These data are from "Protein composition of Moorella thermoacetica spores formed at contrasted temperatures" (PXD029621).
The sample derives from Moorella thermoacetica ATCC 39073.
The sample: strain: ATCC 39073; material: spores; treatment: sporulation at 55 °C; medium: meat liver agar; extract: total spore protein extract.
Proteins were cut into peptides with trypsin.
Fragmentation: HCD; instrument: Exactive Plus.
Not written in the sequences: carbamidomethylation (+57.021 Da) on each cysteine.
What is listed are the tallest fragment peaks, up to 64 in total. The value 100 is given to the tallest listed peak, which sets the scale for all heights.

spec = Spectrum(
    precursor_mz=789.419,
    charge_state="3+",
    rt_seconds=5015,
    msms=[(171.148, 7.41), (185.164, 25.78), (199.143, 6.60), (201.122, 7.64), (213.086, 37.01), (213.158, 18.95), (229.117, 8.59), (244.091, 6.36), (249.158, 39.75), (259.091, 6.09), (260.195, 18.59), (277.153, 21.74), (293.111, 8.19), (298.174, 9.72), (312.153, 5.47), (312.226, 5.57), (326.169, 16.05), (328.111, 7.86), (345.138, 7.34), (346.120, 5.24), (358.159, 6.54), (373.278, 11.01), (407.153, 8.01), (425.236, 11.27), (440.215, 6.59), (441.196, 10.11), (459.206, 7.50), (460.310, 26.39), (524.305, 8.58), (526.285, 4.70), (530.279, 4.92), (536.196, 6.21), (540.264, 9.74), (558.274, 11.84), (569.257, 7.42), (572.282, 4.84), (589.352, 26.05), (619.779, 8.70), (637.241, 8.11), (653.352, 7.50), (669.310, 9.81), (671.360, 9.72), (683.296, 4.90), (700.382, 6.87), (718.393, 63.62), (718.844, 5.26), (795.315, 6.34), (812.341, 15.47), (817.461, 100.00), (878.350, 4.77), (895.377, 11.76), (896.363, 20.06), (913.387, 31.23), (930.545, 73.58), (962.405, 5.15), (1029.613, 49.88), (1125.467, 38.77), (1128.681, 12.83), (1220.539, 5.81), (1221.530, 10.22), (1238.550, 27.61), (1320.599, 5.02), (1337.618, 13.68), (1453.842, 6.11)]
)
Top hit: YIYENETPDIVVLVEESLIK
Estimated confidence: 0.99
Alternatives: -
Modifications: none | Elemental formula: C109H172N22O36 | Bonds covered: 16 of 19 | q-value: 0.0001
Assignments: 171.148 is internal VV-CO, 185.164 is internal IV-CO, 199.143 is internal VV, 201.122 is internal SL, 213.086 is internal PD, 213.158 is internal IV, 229.117 is internal DI, 244.091 is internal EN, 249.158 is a2, 259.091 is internal EE, 260.195 is y2, 277.153 is b2, 293.111 is internal YE, 312.226 is internal IVV, 326.169 is internal PDI, 328.111 is internal EES-H2O, 345.138 is internal NET, 346.120 is internal EES, 358.159 is internal VEE, 373.278 is y3, 407.153 is internal YEN, 425.236 is internal PDIV, 440.215 is b3, 459.206 is internal EESL, 460.310 is y4, 524.305 is internal PDIVV, 536.196 is internal YENE, 569.257 is b4, 589.352 is y5, 683.296 is b5, 700.382 is y6-H2O, 718.393 is y6, 795.315 is b6-NH3, 812.341 is b6, 817.461 is y7, 895.377 is b7-H2O, 896.363 is b7-NH3, 913.387 is b7, 930.545 is y8, 1029.613 is y9, 1125.467 is b9, 1128.681 is y10, 1220.539 is b10-H2O, 1221.530 is b10-NH3, 1238.550 is b10, 1320.599 is b11-NH3, 1337.618 is b11, 1453.842 is y13